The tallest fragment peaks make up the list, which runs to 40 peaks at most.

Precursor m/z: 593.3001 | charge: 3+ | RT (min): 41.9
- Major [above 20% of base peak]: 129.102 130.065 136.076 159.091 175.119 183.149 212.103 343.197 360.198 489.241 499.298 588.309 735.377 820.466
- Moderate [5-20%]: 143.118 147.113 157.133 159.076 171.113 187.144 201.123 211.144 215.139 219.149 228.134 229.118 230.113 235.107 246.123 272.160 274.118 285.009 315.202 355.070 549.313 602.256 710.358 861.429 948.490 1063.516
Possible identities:
  ASAIVSWDNVFVEANR (prob. 99%)
Mods: none
Calculated mass: 1776.8795 Da
Mass error: -0.6 ppm
Cleavages seen: 10 of 15
Residues whose order the peaks leave open: A1-S2, V5-W7, N9-V10, A14-N15
Explained peaks: b2+ = 159.076, imm W = 159.091, y1+ = 175.119, internal VE-CO = 201.123, b3-H2O+ = 212.103, internal VE = 229.118, b3+ = 230.113, internal SW-CO = 246.123, internal SAI = 272.160, internal SW = 274.118, a4+ = 315.202, b4+ = 343.197, y3+ = 360.198, y4+ = 489.241, y5+ = 588.309, y6+ = 735.377, y8+ = 948.490, y9+ = 1063.516

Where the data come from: Digestion: trypsin. Note that the data were acquired on Q Exactive with HCD fragmentation.